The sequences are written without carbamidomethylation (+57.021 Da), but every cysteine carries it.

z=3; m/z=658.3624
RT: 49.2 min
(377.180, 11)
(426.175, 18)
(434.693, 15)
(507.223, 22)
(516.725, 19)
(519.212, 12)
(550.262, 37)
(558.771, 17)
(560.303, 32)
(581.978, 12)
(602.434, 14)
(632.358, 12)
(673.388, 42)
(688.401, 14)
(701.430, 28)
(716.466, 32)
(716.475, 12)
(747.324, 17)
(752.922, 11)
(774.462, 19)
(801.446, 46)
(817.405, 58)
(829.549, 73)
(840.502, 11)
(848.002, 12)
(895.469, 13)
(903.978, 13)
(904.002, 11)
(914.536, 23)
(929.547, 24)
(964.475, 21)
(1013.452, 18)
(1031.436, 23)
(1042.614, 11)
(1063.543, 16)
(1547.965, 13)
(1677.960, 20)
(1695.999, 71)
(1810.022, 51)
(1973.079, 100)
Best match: YDFFDKNTILNTIIKK
Estimated confidence: very likely, 90%
Close rivals: nothing close
Theoretical neutral mass: 1972.0670 Da
Mass error: -0.8 ppm
Share of listed intensity explained: 37%
Backbone bonds with an ion: 7 of 15
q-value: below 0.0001
Protein: Thioredoxin family protein (D1632_08000, A0A3M7LBY7)
Residues: 223-238
Taxon: Chryseobacterium nematophagum
Observed mass: 1972.065 Da
Stretches of unproven order: F4-T8, T12-K16
Explained peaks: b8-18^2+ at 507.223, y5 at 602.434, y6 at 716.466, y13^2+ at 774.462, y7 at 829.549, y14^2+ at 848.002, b8-18 at 1013.452, b8 at 1031.436, y14-17 at 1677.960, y15 at 1810.022, precursor at 1973.079

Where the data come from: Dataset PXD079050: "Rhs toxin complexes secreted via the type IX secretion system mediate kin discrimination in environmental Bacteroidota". The sample originates from Chryseobacterium nematophagum. Experimental condition: material: culture supernatant (secreted proteins); genotype: wild type; time: overnight culture; extract: TCA precipitation. Protein digestion was performed with trypsin. The data come from timsTOF HT.